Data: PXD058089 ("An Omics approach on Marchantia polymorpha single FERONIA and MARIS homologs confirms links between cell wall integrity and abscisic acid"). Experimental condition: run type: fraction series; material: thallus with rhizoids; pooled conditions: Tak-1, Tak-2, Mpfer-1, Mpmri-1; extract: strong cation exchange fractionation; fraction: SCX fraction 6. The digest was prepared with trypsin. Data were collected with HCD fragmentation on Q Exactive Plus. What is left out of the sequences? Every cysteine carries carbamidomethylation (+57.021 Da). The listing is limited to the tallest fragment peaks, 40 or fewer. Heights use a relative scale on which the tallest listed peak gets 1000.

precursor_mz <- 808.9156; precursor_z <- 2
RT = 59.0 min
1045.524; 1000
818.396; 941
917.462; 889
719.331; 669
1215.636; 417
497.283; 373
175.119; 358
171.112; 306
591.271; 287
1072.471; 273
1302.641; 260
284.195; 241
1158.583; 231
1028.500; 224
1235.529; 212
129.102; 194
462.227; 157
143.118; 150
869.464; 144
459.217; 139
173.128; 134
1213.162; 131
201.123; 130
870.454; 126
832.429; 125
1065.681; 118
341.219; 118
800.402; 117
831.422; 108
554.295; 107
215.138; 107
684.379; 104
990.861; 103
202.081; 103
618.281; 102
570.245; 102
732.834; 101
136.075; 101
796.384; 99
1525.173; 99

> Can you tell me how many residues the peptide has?
15 residues in total.

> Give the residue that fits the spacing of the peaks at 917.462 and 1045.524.
Difference 128.062, in line with glutamine (Q) (residue mass 128.059).

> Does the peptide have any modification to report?
No modification to report.

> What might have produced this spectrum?
LSNSGLQVVQEESAR [confident]

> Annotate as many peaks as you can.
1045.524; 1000 [y9]
818.396; 941 [y7]
917.462; 889 [y8]
719.331; 669 [y6]
1215.636; 417 [y11]
497.283; 373 [unknown]
175.119; 358 [y1]
171.112; 306 [internal-GL]
591.271; 287 [y5]
1072.471; 273 [unknown]
1302.641; 260 [y12]
284.195; 241 [unknown]
1158.583; 231 [unknown]
1028.500; 224 [y9-NH3]
1235.529; 212 [unknown]
129.102; 194 [unknown]
462.227; 157 [y4]
143.118; 150 [internal-GL-CO]
869.464; 144 [unknown]
459.217; 139 [b5]
173.128; 134 [a2]
1213.162; 131 [unknown]
201.123; 130 [b2]
870.454; 126 [unknown]
832.429; 125 [unknown]
1065.681; 118 [unknown]
341.219; 118 [internal-LQV]
800.402; 117 [p-NH3^2]
831.422; 108 [unknown]
554.295; 107 [b6-H2O]
215.138; 107 [unknown]
684.379; 104 [unknown]
990.861; 103 [unknown]
202.081; 103 [internal-SN]
618.281; 102 [unknown]
570.245; 102 [unknown]
732.834; 101 [unknown]
136.075; 101 [unknown]
796.384; 99 [unknown]
1525.173; 99 [unknown]

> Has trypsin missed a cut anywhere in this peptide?
Zero.

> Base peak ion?
The identity of the m/z 1045.524 peak is y9: the last 9 residues (QVVQEESAR), charge 1+.

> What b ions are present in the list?
b2 and b5.